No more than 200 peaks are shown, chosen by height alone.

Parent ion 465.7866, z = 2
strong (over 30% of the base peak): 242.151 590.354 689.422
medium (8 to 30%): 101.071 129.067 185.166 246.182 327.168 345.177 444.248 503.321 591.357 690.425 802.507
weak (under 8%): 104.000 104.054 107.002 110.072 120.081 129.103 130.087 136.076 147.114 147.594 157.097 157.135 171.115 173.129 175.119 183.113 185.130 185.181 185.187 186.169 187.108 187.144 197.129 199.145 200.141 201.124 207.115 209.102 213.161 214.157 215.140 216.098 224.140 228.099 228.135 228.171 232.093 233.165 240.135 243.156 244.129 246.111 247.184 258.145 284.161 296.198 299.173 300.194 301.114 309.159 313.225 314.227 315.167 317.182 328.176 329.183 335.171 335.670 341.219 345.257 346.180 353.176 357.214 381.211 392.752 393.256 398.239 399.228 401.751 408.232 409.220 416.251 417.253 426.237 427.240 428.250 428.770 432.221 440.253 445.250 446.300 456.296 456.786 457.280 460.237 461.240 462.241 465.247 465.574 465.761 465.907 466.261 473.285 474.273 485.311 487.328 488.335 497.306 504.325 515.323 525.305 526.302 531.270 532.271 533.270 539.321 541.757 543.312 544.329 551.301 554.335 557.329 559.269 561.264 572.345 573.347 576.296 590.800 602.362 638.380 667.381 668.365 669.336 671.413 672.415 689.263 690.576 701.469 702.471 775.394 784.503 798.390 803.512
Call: GALVSGTVVK
How sure: very strong
Modified residues: none
Precursor mass error: +4.4 ppm
Explained intensity: 77%
Bond coverage: 7 of 9
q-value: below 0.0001
From protein: 4-hydroxy-3-methylbut-2-enyl diphosphate reductase (ispH, A0A8S0WGN4)
Location: 325-334
Marked peaks:
147.114: y(1)
246.182: y(2)
446.300: y(4)
503.321: y(5)
590.354: y(6)
689.422: y(7)
802.507: y(8)
129.067: b(2)
242.151: b(3)
341.219: b(4)
428.250: b(5)
129.103: y(1)-H2O
130.087: y(1)-NH3
228.171: y(2)-H2O
485.311: y(5)-H2O
572.345: y(6)-H2O
671.413: y(7)-H2O
784.503: y(8)-H2O
392.752: y(8)-H2O++
224.140: b(3)-H2O
667.381: b(8)-H2O
101.071: a(2)
214.157: a(3)
313.225: a(4)
456.786: precursor-H2O++
157.135: internal AL-CO
173.129: internal TV-CO
183.113: internal TV-H2O
185.130: internal AL
185.166: internal LV-CO
187.108: internal VS
199.145: internal VV
201.124: internal TV
213.161: internal LV
228.099: internal SGT-H2O
240.135: internal GTV-H2O
244.129: internal VSG
246.111: internal SGT
258.145: internal GTV
300.194: internal LVS
345.177: internal VSGT
357.214: internal LVSG
186.169: internal LV-CO isotope
243.156: b(3) isotope
247.184: y(2) isotope
314.227: a(4) isotope
346.180: internal VSGT isotope
393.256: y(8)-H2O++ isotope
504.325: y(5) isotope
573.347: y(6)-H2O isotope
591.357: y(6) isotope
672.415: y(7)-H2O isotope
690.425: y(7) isotope
803.512: y(8) isotope

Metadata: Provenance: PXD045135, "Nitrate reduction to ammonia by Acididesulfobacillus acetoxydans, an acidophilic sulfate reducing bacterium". Sample from Acididesulfobacillus acetoxydans. Recorded for this sample: strain: DSM 29876; material: cells; medium: anoxic basal medium with glycerol and yeast extract; time: mid-exponential phase; treatment: nitrate as electron acceptor (20 mM nitrate). The peptides come from proteins digested with trypsin. Which instrument and fragmentation? Orbitrap Exploris 480 and HCD.